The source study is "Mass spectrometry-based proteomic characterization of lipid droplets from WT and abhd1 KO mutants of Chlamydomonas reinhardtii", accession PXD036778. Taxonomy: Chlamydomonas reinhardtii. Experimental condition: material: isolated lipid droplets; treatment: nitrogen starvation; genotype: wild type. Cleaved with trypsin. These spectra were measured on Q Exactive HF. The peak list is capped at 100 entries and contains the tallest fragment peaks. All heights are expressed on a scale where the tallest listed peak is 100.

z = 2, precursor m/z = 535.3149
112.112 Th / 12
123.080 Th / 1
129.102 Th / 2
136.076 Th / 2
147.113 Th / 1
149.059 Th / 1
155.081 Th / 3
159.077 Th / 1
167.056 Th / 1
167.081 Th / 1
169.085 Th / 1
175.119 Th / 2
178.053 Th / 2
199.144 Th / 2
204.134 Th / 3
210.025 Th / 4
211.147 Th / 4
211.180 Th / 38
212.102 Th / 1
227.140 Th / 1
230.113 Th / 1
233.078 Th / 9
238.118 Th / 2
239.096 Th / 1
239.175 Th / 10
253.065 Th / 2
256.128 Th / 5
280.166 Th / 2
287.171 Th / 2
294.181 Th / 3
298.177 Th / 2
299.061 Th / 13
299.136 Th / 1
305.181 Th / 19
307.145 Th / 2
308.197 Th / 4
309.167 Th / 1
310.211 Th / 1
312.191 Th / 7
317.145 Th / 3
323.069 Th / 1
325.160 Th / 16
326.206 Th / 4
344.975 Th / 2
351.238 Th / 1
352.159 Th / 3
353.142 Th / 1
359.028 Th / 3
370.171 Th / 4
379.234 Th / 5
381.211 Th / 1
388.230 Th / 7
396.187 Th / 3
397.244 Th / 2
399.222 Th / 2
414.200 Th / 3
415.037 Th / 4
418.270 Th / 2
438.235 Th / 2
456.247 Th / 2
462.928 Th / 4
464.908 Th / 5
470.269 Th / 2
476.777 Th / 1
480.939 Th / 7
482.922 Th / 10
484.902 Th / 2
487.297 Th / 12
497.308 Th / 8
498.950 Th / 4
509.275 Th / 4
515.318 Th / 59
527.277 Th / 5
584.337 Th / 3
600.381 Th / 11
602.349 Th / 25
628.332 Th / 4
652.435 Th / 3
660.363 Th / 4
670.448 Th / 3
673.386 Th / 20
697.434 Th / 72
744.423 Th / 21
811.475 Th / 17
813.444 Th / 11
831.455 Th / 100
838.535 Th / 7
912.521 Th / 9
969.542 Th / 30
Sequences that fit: {"[Delta:H(2)C(2)]-VLSAASPLTGK": 0.85}
Calculated monoisotopic mass: 1068.6179 Da; Error: -2.5 ppm; Matched intensity: 52%; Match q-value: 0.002; Protein: Uncharacterized protein (CHLRE_09g405500v5, A0A2K3DF70); Position in protein: 177-187; Protein's organism: Chlamydomonas reinhardtii; Order not shown by the fragments: V1-L2
Labelled peaks: 147.113: y1; 204.134: y2; 305.181: y3; 418.270: y4; 515.318: y5; 602.349: y6; 673.386: y7; 744.423: y8; 831.455: y9; 239.175: b2; 326.206: b3; 397.244: b4; 129.102: y1-H2O; 287.171: y3-H2O; 497.308: y5-H2O; 584.337: y6-H2O; 813.444: y9-H2O; 308.197: b3-H2O; 379.234: b4-H2O; 211.180: a2; 159.077: int. SA; 212.102: int. SAA-H2O; 230.113: int. SAA; 238.118: int. ASP-H2O; 256.128: int. ASP; 280.166: int. SPL-H2O; 294.181: int. PLT-H2O; 298.177: int. SPL; 312.191: int. PLT; 317.145: int. SAAS; 399.222: int. SPLT